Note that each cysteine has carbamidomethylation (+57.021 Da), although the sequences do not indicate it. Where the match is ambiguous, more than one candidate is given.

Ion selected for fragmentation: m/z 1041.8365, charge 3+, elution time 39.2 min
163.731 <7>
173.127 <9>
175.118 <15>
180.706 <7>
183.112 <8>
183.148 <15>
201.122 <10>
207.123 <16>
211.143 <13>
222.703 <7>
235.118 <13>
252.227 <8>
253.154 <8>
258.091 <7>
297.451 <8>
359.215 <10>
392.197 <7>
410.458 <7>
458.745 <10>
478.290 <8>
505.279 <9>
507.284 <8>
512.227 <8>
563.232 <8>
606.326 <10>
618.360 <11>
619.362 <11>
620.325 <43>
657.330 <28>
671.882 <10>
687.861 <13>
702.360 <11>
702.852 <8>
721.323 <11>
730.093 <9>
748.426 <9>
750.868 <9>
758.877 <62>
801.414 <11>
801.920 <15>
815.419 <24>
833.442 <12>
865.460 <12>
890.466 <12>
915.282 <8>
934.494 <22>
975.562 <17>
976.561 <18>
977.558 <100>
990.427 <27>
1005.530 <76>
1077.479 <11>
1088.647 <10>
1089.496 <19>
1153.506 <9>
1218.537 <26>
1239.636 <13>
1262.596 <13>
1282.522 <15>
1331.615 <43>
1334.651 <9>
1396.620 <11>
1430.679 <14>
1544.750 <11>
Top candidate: RLSESLFTAPHYNLVIEVSMDEAM[Oxidation]QAR [0.85]; else RLSESLFTAPHYNLVIEVSM[Oxidation]DEAMQAR [0.05]
Positional isomers that this scan does not fully resolve.
Chemical formula: C135H215N37O44S2
Calculated mass: 3122.5165 Da
Error: -9.2 ppm
Intensity explained: 47%
Bonds covered: 10 of 26
Source protein: Dihydrolipoamide acetyltransferase component of pyruvate dehydrogenase complex (Fjoh_1552, A5FJN7)
Residues: 337-363
Organism: Flavobacterium johnsoniae
Order taken from the database: R1-F7, P10-H11, Y12-N13, V15-I16, V18-D21, E22-A26
Peak assignments (first sequence): 175.118 [y1], 235.118 [b4-NH3^2+], 458.745 [b8-H2O^2+], 620.325 [b11^2+], 657.330 [y6-CH4SO], 721.323 [y6], 758.877 [b13^2+], 815.419 [b14^2+], 833.442 [b7], 934.494 [b8], 990.427 [y9-CH4SO], 1005.530 [b9], 1089.496 [y10-CH4SO], 1153.506 [y10], 1218.537 [y11-CH4SO], 1239.636 [b11], 1282.522 [y11], 1331.615 [y12-CH4SO], 1430.679 [b25-H2O^2+]

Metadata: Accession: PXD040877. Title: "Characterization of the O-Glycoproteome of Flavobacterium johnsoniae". Sample organism: Flavobacterium johnsoniae UW101. Conditions of this sample: strain: UW101; material: soluble fraction; extract: SDS-PAGE gel bands, trypsin digest. enzyme=trypsin. Instrument = Orbitrap Fusion Lumos.